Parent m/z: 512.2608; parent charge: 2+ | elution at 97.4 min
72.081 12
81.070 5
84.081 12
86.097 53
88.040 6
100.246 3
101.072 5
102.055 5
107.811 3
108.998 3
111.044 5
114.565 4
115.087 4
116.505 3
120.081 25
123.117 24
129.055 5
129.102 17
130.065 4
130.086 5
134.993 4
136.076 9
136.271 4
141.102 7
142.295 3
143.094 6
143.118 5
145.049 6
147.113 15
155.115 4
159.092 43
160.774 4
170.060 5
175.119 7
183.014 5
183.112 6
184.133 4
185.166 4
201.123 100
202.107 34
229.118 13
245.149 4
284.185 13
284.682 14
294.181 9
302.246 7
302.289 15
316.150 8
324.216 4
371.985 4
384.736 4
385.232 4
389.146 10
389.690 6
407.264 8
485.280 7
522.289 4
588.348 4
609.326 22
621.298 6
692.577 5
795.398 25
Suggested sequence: DLWSDLFK
Est. probability: 99%
Chemical formula: C49H70N10O14
Precursor error: -0.2 ppm
Cleavages seen: 6 of 7
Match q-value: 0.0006
Taxon: Ectocarpus siliculosus
Neutral mass: 1022.507 Da
Order not shown by the fragments: D1-L2
Peak assignments: y(1) +K at 147.113; y(2) +F at 294.181; y(3) +L at 407.264; y(4) +D at 522.289; y(5) +S at 609.326; y(6) +W at 795.398; b(2) +DL at 229.118; y(1)-18 at 129.102; y(1)-17 at 130.086; y(6)-17^2+ at 389.690; a(1) at 88.040; a(2) at 201.123; internal-SDL at 316.150; internal-WSD at 389.146; imm. K-17 at 84.081; imm. L/I at 86.097; imm. F at 120.081; imm. W at 159.092

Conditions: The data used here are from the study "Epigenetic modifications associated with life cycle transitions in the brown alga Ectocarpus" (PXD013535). The sample under study is from Ectocarpus siliculosus. Recorded for this sample: strain: Ec32; material: histones from isolated nuclei; extract: acid-extracted histones, SDS-PAGE gel band, protease digest. Proteins were proteolysed with trypsin. Spectra were acquired by HCD fragmentation; the instrument was Q Exactive HF-X.